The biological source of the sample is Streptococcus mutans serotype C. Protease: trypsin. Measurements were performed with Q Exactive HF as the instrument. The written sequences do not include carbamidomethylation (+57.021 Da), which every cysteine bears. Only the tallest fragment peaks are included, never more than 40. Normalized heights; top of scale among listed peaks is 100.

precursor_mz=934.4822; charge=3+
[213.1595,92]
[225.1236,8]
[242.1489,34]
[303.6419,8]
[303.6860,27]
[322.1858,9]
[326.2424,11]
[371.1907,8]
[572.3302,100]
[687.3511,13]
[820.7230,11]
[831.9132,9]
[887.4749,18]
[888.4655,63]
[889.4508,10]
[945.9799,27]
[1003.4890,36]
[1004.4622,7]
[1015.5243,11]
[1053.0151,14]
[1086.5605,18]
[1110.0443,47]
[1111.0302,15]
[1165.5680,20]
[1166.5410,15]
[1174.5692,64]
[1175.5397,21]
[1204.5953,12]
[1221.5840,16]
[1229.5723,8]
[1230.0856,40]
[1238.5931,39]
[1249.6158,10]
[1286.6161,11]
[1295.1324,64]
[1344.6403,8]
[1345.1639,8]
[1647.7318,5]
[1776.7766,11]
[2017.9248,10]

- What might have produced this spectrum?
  {"IVLQENVDDLREQYAQSIDHIFR": "firm, 99%"}

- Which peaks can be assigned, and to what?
  y4: 572.3302
b2: 213.1595
y21²⁺: 1295.1324
y19²⁺: 1174.5692
y14²⁺: 888.4655
y18²⁺: 1110.0443
y20-NH3²⁺: 1230.0856
y20²⁺: 1238.5931
y16²⁺: 1003.4890
int. LQ: 242.1489
y15²⁺: 945.9799
y19-H2O²⁺: 1165.5680
y7: 887.4749
y9: 1086.5605
y17²⁺: 1053.0151
y5: 687.3511
b3: 326.2424
y8: 1015.5243
y21-NH3²⁺: 1286.6161
y10: 1249.6158
y2: 322.1858
y13²⁺: 831.9132
y20-H2O²⁺: 1229.5723
int. LQE: 371.1907

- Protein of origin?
  ABC transporter ATP-binding protein (IGS65_002335, A0AAX1K3Q0), residues 208 to 230.

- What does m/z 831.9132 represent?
  The peak at m/z 831.9132 is y13²⁺: the last 13 residues (REQYAQSIDHIFR), charge 2+.

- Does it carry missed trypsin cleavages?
  1, after R11.